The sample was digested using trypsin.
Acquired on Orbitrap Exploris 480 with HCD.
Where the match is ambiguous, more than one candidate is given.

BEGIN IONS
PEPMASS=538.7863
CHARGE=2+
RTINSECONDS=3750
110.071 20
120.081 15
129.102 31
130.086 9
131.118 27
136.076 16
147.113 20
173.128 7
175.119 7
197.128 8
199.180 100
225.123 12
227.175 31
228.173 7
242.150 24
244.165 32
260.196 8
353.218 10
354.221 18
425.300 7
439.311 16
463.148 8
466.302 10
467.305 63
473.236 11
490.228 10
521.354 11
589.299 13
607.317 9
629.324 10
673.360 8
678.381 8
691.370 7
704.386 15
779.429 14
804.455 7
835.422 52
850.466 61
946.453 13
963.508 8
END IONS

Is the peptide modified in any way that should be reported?
None to report.

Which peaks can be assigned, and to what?
129.102 -> y1-18; 130.086 -> y1-17; 147.113 -> y1; 225.123 -> b2-17; 242.150 -> b2; 260.196 -> y2; 463.148 -> int MTDD; 473.236 -> y8-18^2; 704.386 -> y6; 835.422 -> y7; 946.453 -> y8-17

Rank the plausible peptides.
LQMTDDIIK
ID confidence: very strong